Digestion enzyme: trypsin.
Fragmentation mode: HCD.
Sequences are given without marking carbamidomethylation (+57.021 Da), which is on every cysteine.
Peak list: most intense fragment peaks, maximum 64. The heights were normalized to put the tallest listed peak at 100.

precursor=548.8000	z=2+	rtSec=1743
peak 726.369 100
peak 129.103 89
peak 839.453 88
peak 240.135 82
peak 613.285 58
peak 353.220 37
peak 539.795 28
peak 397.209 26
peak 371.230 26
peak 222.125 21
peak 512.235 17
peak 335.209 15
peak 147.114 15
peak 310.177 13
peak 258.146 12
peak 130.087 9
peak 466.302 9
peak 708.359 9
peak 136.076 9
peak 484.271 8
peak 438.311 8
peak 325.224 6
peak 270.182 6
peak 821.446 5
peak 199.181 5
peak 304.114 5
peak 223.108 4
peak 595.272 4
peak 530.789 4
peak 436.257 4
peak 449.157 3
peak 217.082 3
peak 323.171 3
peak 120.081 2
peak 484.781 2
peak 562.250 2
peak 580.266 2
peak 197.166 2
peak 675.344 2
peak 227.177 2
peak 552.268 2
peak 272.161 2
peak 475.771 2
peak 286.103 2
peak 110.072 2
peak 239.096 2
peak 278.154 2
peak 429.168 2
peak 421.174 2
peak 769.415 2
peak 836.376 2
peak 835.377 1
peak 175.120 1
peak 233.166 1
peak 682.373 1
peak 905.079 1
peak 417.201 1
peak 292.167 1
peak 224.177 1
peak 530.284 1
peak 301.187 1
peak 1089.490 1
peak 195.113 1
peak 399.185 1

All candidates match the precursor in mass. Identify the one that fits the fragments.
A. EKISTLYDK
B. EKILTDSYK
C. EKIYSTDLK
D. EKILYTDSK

Which one? B, EKILTDSYK.

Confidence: 99%
Marked peaks:
147.114,y1
310.177,y2
397.209,y3
512.235,y4
613.285,y5
726.369,y6
839.453,y7
258.146,b2
371.230,b3
129.103,y1-18
130.087,y1-17
292.167,y2-18
595.272,y5-18
708.359,y6-18
821.446,y7-18
240.135,b2-18
353.220,b3-18
466.302,b4-18
682.373,b6-18
769.415,b7-18
539.795,prec-18(2+)
199.181,int IL-28
217.082,int TD
227.177,int IL
286.103,int TDS-18
304.114,int TDS
417.201,int LTDS
136.076,imm. Y